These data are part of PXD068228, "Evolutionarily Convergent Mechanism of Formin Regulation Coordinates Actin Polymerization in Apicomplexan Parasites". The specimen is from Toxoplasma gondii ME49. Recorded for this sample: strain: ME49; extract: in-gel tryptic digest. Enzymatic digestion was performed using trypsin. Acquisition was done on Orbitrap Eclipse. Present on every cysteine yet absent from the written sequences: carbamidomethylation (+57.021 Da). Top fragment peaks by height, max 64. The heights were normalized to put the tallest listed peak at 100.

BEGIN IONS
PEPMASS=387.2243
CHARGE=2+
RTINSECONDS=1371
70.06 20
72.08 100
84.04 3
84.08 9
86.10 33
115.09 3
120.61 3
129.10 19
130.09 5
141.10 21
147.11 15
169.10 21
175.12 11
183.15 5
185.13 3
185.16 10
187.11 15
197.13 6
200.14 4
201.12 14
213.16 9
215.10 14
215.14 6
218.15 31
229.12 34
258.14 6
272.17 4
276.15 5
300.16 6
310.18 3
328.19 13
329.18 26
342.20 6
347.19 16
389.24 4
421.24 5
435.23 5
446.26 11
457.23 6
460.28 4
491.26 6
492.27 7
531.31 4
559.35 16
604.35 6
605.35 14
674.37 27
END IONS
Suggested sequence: VDLVEAK
Match probability: 0.99
Alternative assignments: none close
Mods: none; Explained intensity: 72%; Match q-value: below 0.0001; Species: Toxoplasma gondii; Observed mass: 772.434 Da
Peak annotations: 147.11 (y1), 218.15 (y2), 347.19 (y3), 446.26 (y4), 559.35 (y5), 674.37 (y6), 215.10 (b2), 328.19 (b3), 129.10 (y1-H2O), 130.09 (y1-NH3), 200.14 (y2-H2O), 201.12 (y2-NH3), 329.18 (y3-H2O), 310.18 (b3-H2O), 187.11 (a2), 185.16 (int. LV-CO), 213.16 (int. LV), 229.12 (int. DL), 300.16 (int. VEA), 342.20 (int. LVE), 457.23 (int. DLVE), 72.08 (V immonium), 84.04 (E-H2O immonium), 84.08 (K-NH3 immonium), 86.10 (L/I immonium)